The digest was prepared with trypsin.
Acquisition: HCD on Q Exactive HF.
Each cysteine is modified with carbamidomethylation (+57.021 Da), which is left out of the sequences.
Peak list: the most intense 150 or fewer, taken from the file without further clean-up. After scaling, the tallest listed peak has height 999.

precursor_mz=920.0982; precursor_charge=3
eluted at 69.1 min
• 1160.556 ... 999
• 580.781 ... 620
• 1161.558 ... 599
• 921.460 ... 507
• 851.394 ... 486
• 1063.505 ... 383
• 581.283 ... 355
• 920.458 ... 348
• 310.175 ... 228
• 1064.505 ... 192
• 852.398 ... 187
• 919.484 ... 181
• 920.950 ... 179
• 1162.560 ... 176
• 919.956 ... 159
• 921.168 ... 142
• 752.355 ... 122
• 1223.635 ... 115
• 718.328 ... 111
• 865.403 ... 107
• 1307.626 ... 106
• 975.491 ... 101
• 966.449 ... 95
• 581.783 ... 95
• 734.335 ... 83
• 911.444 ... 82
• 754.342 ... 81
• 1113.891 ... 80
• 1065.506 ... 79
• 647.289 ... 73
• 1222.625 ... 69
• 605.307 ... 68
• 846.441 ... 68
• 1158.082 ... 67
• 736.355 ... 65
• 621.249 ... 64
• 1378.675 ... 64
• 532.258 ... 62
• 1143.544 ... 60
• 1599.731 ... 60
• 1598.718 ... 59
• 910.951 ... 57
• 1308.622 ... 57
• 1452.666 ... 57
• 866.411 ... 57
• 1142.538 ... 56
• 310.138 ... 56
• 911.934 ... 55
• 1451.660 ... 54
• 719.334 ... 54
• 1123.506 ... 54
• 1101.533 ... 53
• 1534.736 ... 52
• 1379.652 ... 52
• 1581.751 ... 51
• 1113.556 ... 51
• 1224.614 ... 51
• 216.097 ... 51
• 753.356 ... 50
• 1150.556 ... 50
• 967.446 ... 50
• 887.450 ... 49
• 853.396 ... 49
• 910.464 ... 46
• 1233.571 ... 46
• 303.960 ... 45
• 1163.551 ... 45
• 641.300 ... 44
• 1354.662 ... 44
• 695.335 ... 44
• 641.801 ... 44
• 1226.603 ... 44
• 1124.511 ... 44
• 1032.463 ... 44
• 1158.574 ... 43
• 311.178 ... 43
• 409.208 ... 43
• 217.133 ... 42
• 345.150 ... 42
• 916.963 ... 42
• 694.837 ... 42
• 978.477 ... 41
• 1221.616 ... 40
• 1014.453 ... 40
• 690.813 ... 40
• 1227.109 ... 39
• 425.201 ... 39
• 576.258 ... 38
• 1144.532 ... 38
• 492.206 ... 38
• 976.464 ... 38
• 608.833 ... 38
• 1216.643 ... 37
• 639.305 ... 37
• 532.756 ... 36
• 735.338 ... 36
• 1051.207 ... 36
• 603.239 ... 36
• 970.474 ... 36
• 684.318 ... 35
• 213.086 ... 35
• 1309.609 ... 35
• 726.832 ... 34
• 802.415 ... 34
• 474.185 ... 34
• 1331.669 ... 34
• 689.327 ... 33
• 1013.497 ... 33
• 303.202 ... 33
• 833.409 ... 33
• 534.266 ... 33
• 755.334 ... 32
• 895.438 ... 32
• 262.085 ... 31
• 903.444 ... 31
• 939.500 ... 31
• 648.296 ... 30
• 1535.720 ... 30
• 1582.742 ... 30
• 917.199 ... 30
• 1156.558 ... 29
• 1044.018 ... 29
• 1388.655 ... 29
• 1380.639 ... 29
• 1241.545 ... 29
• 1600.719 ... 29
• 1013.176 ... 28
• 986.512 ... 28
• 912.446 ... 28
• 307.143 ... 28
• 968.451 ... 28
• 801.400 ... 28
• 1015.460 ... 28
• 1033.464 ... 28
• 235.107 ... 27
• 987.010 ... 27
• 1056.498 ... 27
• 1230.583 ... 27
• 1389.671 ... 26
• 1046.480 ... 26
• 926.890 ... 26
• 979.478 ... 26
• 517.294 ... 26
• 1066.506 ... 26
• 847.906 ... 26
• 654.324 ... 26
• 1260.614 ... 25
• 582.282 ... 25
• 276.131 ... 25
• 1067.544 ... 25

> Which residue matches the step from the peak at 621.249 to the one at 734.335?
The difference is 113.086, which corresponds to leucine or isoleucine (L/I), residue mass 113.084.

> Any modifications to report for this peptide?
Yes. Reportable: oxidation on M9.

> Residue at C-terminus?
Lysine (K).

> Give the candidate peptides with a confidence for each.
FSQEEIKNM[Oxidation]WAAFPPDVGGNVDYK, near certain

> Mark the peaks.
213.086 (int PD), 216.097 (int SQ), 235.107 (b2), 262.085 (int NM[Oxidation]), 310.138 (int PPD), 310.175 (y2), 311.178 (y2 isotope), 345.150 (b3-H2O), 409.208 (int PPDV), 425.201 (y3), 474.185 (int SQEE), 492.206 (b4), 532.258 (y10++), 532.756 (y10++ isotope), 576.258 (int KNM[Oxidation]W), 580.781 (y11++), 581.283 (y11++ isotope), 581.783 (y11++ 2nd isotope), 582.282 (y11++ 3rd isotope), 603.239 (b5-H2O), 621.249 (b5), 654.324 (y12++), 690.813 (b11++), 695.335 (y6), 734.335 (b6), 735.338 (b6 isotope), 752.355 (y7), 753.356 (y7 isotope), 833.409 (y8-H2O), 966.449 (y9), 967.446 (y9 isotope), 968.451 (y9 2nd isotope), 976.464 (b8), 1046.480 (y10-NH3), 1063.505 (y10), 1064.505 (y10 isotope), 1065.506 (y10 2nd isotope), 1066.506 (y10 3rd isotope), 1123.506 (b9), 1124.511 (b9 isotope), 1142.538 (y11-H2O), 1143.544 (y11-H2O isotope), 1160.556 (y11), 1161.558 (y11 isotope), 1162.560 (y11 2nd isotope), 1307.626 (y12), 1308.622 (y12 isotope), 1378.675 (y13), 1451.660 (b12), 1452.666 (b12 isotope), 1534.736 (b13-CH4SO), 1598.718 (b13), 1599.731 (b13 isotope)

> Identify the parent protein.
Myosin regulatory light chain 11 (Myl11, P97457), residues 131 to 154; number of other genes with the same peptide: 1.

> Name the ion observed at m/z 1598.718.
It is b13 at m/z 1598.718: the first 13 residues (FSQEEIKNMWAAF), charge 1+.